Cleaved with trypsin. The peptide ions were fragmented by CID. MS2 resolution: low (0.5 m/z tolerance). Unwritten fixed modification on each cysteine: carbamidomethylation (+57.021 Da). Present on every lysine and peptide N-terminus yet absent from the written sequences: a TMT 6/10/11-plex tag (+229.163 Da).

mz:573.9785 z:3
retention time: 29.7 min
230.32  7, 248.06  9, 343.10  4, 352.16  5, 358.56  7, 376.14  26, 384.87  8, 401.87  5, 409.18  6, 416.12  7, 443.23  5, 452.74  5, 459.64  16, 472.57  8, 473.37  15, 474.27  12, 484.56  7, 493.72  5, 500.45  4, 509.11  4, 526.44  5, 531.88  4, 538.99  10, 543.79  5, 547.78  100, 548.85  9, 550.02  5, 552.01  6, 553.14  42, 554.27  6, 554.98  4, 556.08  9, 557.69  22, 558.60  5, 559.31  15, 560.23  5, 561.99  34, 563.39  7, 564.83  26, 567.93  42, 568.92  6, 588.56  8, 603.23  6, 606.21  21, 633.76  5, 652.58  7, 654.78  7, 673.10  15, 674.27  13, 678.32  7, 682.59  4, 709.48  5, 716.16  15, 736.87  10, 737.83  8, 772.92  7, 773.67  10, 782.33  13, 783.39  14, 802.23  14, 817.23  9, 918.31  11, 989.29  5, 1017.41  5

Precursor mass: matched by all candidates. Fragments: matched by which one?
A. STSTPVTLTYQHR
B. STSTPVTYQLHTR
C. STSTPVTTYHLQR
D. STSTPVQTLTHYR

Select C (STSTPVTTYHLQR).

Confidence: 99%
Labelled peaks: 358.56 is y5^2; 409.18 is y6^2; 416.12 is y3; 459.64 is y7^2; 509.11 is y8^2; 553.14 is y4; 554.27 is y4 iso1; 557.69 is y9^2; 567.93 is precursor-H2O^3; 606.21 is b4; 652.58 is b10^2; 716.16 is y5; 773.67 is b12^2; 802.23 is b6; 817.23 is y6; 918.31 is y7; 1017.41 is y8